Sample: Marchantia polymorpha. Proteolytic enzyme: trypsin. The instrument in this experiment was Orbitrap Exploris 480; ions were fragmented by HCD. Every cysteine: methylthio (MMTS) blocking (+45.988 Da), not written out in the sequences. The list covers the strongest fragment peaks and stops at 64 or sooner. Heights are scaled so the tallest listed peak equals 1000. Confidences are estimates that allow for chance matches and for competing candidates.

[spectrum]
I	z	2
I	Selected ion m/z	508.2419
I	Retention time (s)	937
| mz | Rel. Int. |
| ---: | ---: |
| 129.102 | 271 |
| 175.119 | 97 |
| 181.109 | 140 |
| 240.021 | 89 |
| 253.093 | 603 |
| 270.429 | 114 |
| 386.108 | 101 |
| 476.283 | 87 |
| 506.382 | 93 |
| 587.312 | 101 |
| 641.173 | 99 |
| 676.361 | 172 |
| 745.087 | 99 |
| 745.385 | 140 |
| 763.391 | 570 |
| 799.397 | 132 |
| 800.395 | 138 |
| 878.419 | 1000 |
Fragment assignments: y1 175.119; y4 476.283; y6 676.361; y7 763.391; y8 878.419; b2 253.093; y5-H2O 587.312; y7-H2O 745.385
Proposed peptides:
  HDSAETISR (confident)
Elemental formula: C40H66N14O17
Calculated monoisotopic mass: 1014.4730 Da
Error: -3.7 ppm
Share of listed intensity explained: 68%
Backbone bonds with an ion: 5 of 8
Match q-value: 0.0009